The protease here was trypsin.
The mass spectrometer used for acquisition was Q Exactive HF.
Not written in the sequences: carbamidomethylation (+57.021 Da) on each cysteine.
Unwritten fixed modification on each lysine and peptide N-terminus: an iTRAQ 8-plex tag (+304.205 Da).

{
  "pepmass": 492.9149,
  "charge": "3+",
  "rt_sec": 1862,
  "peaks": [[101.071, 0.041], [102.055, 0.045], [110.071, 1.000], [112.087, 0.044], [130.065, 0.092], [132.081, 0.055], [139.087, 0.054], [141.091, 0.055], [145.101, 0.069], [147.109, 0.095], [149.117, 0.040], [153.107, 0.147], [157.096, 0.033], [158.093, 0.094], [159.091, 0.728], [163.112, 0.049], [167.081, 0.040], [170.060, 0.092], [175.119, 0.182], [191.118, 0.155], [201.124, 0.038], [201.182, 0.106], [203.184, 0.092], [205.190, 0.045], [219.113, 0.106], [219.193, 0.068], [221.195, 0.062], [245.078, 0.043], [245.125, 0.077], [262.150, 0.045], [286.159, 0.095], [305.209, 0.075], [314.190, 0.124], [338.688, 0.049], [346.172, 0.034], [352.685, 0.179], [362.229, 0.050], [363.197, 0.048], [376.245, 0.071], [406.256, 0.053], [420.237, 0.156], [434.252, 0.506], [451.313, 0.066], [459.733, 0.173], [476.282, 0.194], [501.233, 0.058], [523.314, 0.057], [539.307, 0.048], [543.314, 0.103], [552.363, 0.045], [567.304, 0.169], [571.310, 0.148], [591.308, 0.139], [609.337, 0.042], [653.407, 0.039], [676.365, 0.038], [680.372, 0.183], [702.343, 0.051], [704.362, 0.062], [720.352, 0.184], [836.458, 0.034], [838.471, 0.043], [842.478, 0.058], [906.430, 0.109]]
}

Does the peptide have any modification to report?
No, none to report.

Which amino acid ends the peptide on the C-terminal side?
R, arginine.

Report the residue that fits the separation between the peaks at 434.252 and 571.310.
Delta = 137.058; match: histidine (H) (residue mass 137.059).

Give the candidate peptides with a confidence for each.
EHWEDLTSR (firm)

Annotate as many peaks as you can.
102.055 imm(E)
110.071 imm(H)
112.087 imm(R-NH3)
158.093 y1-NH3
159.091 imm(W)
175.119 y1
245.078 int. ED
245.125 y2-NH3
262.150 y2
286.159 b2²⁺
305.209 intact tag
346.172 y3-NH3
363.197 y3
406.256 a1
434.252 b1
476.282 y4
501.233 b5²⁺
543.314 a2
571.310 b2
591.308 y5
702.343 y6-H2O
720.352 y6
906.430 y7